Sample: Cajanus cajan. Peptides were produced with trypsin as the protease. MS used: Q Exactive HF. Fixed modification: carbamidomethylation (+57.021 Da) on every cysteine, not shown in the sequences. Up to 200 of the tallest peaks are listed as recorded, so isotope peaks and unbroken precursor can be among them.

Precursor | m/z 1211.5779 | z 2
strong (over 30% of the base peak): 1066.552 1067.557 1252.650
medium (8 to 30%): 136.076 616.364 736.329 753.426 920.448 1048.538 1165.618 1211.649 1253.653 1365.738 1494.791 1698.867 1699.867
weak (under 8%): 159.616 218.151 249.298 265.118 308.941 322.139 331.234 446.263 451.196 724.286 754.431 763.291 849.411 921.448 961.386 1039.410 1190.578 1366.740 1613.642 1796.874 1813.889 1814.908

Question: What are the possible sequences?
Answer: TGYTGEDGFEISVPSEHGLDLAK (secure)

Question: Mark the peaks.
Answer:
218.151: y2
331.234: y3
446.263: y4
616.364: y6
753.426: y7
1066.552: y10
1165.618: y11
1252.650: y12
1365.738: y13
1494.791: y14
1698.867: y16
1813.889: y17
322.139: b3
724.286: b7
1048.538: y10-H2O
1796.874: y17-NH3
763.291: b8-H2O
1039.410: b10-H2O
265.118: int. YT
451.196: int. PSEH
136.076: imm(Y)
754.431: y7 13C
1067.557: y10 13C
1253.653: y12 13C
1366.740: y13 13C
1699.867: y16 13C

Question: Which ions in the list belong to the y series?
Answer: y2, y3, y4, y6, y7, y10, y11, y12, y13, y14, y16 and y17.

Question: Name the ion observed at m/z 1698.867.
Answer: The peak at m/z 1698.867 is assigned to y16, which represents the last 16 residues (GFEISVPSEHGLDLAK), charge 1+.